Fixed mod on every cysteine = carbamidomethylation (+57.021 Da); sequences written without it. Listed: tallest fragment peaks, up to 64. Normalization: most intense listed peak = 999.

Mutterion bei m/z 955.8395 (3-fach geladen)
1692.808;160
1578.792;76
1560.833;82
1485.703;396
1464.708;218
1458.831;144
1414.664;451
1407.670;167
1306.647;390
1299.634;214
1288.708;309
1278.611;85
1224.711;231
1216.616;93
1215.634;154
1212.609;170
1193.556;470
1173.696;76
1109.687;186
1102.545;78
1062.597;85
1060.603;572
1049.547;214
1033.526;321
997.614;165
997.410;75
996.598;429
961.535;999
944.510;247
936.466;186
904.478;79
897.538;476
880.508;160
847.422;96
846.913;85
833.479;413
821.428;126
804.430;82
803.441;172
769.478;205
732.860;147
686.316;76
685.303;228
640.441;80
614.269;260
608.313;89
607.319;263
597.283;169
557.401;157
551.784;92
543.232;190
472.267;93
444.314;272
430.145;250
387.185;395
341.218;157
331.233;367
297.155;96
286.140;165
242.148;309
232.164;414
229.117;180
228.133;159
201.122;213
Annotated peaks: -
Proposed peptide: no confident match
Precursor neutral mass: 2864.497 Da

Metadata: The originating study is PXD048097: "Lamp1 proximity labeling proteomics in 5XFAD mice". Organism(s): Mus musculus. Conditions of this sample: treatment: proximity labeling with Lamp1 bait. The peptides result from digestion with trypsin. Acquisition details: instrument Q Exactive, fragmentation HCD.